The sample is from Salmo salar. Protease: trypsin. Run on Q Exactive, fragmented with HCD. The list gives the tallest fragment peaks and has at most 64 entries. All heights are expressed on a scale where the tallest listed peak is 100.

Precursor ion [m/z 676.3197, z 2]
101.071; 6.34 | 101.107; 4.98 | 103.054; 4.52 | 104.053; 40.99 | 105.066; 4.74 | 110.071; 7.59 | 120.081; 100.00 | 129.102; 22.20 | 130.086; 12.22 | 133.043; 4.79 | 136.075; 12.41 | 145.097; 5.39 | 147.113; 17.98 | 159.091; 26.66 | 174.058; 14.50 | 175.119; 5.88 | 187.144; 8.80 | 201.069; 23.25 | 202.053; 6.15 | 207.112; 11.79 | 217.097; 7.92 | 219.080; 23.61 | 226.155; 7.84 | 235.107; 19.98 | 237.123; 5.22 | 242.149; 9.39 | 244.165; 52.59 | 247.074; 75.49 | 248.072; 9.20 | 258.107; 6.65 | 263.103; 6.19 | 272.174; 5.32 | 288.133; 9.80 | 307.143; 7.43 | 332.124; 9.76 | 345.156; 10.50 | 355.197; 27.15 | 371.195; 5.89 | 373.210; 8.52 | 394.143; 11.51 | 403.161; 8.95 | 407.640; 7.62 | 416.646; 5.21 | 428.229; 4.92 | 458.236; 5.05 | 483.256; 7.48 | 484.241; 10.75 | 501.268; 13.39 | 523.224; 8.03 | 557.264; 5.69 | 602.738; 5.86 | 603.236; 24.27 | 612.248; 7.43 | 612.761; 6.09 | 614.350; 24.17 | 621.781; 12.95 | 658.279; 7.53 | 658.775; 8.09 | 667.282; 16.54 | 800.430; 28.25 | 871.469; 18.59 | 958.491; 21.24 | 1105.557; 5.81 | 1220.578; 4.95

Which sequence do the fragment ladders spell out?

The precursor ion (m/z 676.3197, charge 2+) has a neutral mass of 1350.625 Da.

Beginning at water plus a proton (19.018), read the y ions from the C-terminus:
y1 147.113: +128.095 = K
y2 244.165: +97.052 = P
y3 373.210: +129.045 = E
y4 501.268: +128.058 = Q
y5 614.350: +113.082 = L/I
y6 800.430: +186.080 = W
y7 871.469: +71.039 = A
y8 958.491: +87.022 = S
y9 1105.557: +147.066 = F
y10 1220.578: +115.021 = D
From: last y ion; to: whole peptide (MH+); difference: 131.05 = M

b ladder, starting at 1.007 for a proton, read from the N-terminus:
b2 247.074: +246.067 = a gap (could be D + M, in either order)
b3 394.143: +147.069 = F

matched_peptide = MDFSAWIQEPK; calculated_mass = 1350.628 Da. These steps cannot tell L from I.

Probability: 99%
Fragment annotation:
120.081 Imm-F
247.074 b(2)
244.165 y(2)
104.053 Imm-M
800.430 y(6)
355.197 y(3)-H2O
159.091 Imm-W
614.350 y(5)
219.080 a(2)
129.102 y(1)-H2O
958.491 y(8)
235.107 internal FS
871.469 y(7)
147.113 y(1)
501.268 y(4)
130.086 y(1)-NH3
207.112 internal FS-CO
394.143 b(3)
484.241 y(4)-NH3
345.156 internal SAW
242.149 internal IQ
373.210 y(3)
217.097 internal FS-H2O
226.155 y(2)-H2O
483.256 y(4)-H2O
258.107 internal QE
101.071 Imm-Q
263.103 internal DF
371.195 internal IQE
1105.557 y(9)
458.236 internal SAWI
101.107 Imm-K
1220.578 y(10)
428.229 internal WIQ